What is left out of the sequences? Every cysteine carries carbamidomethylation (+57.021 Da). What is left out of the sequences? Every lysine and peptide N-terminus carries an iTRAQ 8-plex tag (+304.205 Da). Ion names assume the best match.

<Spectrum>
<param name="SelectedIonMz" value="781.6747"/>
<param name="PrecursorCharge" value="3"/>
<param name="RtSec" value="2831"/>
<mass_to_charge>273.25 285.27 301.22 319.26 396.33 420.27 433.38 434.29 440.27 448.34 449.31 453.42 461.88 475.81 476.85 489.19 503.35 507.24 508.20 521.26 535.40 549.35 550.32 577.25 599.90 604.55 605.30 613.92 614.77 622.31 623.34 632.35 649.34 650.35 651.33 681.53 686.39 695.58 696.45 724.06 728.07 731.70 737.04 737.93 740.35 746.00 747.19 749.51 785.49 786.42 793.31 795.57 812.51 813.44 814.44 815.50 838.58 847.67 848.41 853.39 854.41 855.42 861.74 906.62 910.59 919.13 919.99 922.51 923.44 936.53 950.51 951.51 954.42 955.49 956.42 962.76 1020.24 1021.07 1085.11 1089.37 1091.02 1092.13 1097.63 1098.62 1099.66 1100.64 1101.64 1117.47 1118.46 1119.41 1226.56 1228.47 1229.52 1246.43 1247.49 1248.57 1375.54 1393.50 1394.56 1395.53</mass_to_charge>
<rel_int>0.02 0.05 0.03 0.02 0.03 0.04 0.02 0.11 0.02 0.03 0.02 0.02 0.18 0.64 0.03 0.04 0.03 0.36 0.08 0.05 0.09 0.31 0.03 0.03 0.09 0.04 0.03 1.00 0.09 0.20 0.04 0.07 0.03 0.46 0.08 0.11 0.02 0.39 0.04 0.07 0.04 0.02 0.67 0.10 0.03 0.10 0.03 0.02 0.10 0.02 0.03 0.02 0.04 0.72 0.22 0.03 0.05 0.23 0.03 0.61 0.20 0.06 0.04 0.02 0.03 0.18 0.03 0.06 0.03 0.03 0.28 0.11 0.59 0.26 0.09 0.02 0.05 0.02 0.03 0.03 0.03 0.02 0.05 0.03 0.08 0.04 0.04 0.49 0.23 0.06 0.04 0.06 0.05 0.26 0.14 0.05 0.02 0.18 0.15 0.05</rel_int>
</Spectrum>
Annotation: y3 +GSR at 319.26 | y4 +T at 420.27 | y5 +S at 507.24 | y6 +D at 622.31 | y8 +AC at 853.39 | y9 +T at 954.42 | y10 +Y at 1117.47 | y11 +E at 1246.43 | y12 +F at 1393.50 | y14++ +YH at 847.67 | b1 +E at 434.29 | b2 +S at 521.26 | b3 +E at 650.35 | b4 +Y at 813.44 | b5 +H at 950.51 | b5++ at 475.81 | b6 +F at 1097.63 | b6++ at 549.35 | b7 +E at 1226.56 | b7++ at 613.92 | b8++ +Y at 695.58 | b9++ +T at 746.00 | b12++ +ACD at 919.13 | b16++ at 1085.11 | y3-H2O at 301.22 | y11-H2O at 1228.47 | y12-H2O at 1375.54 | b2-H2O at 503.35 | b3-H2O at 632.35 | b9-H2O++ at 737.04 | a4 at 785.49 | y5 13C at 508.20 | y6 13C at 623.34 | b3 13C at 651.33 | b4 13C at 814.44 | y8 13C at 854.41 | b5 13C at 951.51 | b6 13C at 1098.62 | y10 13C at 1118.46 | y11 13C at 1247.49 | y12 13C at 1394.56
First choice: ESEYHFEYTACDSTGSR
Probability: 99%
Not ruled out: nothing close
Calculated mass: 2342.0064 Da
Share of listed intensity explained: 77%
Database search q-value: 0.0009
Neutral mass: 2342.002 Da
Order not fixed by the main ion series: A10-C11, G15-S16

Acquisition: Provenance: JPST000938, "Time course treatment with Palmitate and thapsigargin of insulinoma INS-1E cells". Sample from Rattus rattus. Proteolysis was carried out with trypsin. Data were collected with CID fragmentation on LTQ Orbitrap Velos. Fragment masses are of low resolution, good to about 0.5 m/z.